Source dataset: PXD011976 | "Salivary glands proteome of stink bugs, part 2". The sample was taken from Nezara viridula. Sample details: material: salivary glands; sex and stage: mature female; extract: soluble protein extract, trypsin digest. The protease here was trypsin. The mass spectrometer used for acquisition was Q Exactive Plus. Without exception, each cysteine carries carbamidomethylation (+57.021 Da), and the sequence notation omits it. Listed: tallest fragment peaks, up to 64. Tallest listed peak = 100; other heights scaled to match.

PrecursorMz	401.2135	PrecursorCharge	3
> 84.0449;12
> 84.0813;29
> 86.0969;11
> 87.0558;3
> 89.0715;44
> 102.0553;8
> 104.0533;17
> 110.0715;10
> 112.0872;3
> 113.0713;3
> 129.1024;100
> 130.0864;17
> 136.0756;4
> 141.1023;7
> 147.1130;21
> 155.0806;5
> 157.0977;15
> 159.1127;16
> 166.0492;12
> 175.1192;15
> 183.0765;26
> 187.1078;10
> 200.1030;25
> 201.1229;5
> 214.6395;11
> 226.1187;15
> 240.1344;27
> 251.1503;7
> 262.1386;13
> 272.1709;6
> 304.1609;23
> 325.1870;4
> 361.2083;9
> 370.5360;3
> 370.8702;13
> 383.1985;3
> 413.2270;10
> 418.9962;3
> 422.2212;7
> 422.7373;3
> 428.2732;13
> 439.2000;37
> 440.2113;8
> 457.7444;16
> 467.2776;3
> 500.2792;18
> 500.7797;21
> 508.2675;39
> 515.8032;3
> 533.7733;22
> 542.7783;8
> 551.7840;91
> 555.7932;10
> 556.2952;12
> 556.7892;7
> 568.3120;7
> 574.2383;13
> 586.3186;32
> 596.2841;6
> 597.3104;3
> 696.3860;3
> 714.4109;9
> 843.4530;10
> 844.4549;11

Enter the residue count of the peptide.
Number of residues: 11.

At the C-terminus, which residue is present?
Residue: arginine (R).

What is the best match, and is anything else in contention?
VSTSNVADRPR
Posterior probability: 99%
Also possible: -

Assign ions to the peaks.
87.06 = imm. N; 112.09 = imm. R-17; 159.11 = a2; 175.12 = y1; 187.11 = b2; 214.64 = y3^2; 272.17 = y2; 428.27 = y3; 457.74 = y8^2; 508.27 = y9^2; 542.78 = y10-18^2; 551.78 = y10^2; 597.31 = y5-17; 696.39 = y6-17

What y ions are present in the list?
y1, y2, y3, y8, y9 and y10.

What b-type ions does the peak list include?
b2.